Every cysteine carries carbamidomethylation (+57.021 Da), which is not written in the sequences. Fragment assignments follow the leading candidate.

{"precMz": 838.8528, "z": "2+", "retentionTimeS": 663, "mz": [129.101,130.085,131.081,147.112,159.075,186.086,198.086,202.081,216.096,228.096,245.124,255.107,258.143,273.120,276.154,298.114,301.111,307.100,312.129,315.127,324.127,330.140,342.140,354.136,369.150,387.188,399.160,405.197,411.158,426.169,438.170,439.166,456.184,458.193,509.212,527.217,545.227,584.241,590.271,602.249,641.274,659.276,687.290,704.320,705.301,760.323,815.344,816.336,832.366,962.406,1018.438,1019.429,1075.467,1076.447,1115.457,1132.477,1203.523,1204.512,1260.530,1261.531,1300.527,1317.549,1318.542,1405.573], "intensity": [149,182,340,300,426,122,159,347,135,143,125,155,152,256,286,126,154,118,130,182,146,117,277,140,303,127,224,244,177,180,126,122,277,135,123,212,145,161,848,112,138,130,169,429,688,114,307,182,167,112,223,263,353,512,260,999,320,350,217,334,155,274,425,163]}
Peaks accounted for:
147.112	y1
276.154	y2
405.197	y3
590.271	y5
704.320	y6
832.366	y7
1018.438	y9
1075.467	y10
1132.477	y11
1203.523	y12
1260.530	y13
1317.549	y14
159.075	b2
216.096	b3
273.120	b4
545.227	b8
602.249	b9
659.276	b10
129.101	y1-18
130.085	y1-17
258.143	y2-18
387.188	y3-18
687.290	y6-17
815.344	y7-17
1115.457	y11-17
1300.527	y14-17
198.086	b3-18
255.107	b4-18
342.140	b5-18
399.160	b6-18
456.184	b7-18
527.217	b8-18
584.241	b9-18
641.274	b10-18
131.081	a2
245.124	a4
186.086	int(GQ)
202.081	int(GGS)
301.111	int(GGGE)
315.127	int(GEQ)
1261.531	y13 isotope
1318.542	y14 isotope
Peptide call: SAGGSGGAGGGEQNGQEEK (prob. 0.99)
Modified residues: none
Formula: C63H101N23O31
Monoisotopic mass: 1675.7034 Da
Cleavages seen: 15 of 18
Protein match: Mothers against decapentaplegic homolog 2 (SMAD2, Q15796)
Residues: 21-39
Neutral mass: 1675.691 Da
Order taken from the database: S1-A2, G11-E12, G15-Q16

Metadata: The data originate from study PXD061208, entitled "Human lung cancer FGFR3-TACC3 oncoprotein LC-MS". The sample under study is from Homo sapiens. Recorded for this sample: strain: A549; material: cell lysate immunoprecipitate; extract: anti-FLAG immunoprecipitation. Protease for the digest: trypsin. Instrument: Orbitrap Exploris 480, HCD.